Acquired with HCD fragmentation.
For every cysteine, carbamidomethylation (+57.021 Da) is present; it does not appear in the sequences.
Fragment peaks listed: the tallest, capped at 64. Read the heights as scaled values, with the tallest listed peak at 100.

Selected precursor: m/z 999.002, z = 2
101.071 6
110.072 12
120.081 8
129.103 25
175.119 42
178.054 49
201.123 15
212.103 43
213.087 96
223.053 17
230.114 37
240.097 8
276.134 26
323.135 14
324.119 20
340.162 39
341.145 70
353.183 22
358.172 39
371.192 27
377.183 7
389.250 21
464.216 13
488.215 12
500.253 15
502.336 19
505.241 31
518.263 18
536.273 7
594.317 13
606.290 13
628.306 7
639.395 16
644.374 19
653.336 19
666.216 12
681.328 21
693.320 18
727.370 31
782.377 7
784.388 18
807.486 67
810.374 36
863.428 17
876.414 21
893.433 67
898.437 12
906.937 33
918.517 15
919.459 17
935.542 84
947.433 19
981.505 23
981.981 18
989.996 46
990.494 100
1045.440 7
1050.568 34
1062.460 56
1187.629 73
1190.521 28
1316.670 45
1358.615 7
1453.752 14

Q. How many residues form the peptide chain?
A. 18 amino acid residues.

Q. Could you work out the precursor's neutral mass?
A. 1995.989 Da, where the mass equals 2 times (m/z − 1.00728).

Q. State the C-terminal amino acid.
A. R (arginine).

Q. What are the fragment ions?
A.
y1+ +R 175.119
y3+ +TL 389.250
y4+ +L 502.336
y5+ +H 639.395
y7+ +PA 807.486
y8+ +Q 935.542
y9+ +D 1050.568
y10+ +H 1187.629
y10++ 594.317
y11+ +E 1316.670
y12++ +H 727.370
y13++ +N 784.388
y15++ +GT 863.428
y16++ +S 906.937
b7+ 681.328
b8+ +E 810.374
b9+ +H 947.433
b10+ +D 1062.460
b11+ +Q 1190.521
b13+ +PA 1358.615
y8-NH3+ 918.517
y16-NH3++ 898.437
b10-NH3+ 1045.440
a7+ 653.336
a8+ 782.377
prec-H2O++ 989.996
prec-NH3++ 990.494
int. LS 201.123
int. DQP 341.145
Imm-Q 101.071
Imm-H 110.072

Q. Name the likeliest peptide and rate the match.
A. ALSGTNHEHDQPAHLTLR (very high)

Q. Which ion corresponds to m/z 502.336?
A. Peak m/z 502.336 -> y4+: the last 4 residues (LTLR), charge 1+.

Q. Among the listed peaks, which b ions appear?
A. b7, b8, b9, b10, b11 and b13.

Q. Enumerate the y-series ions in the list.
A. y1, y3, y4, y5, y7, y8, y9, y10, y11, y12, y13, y15 and y16.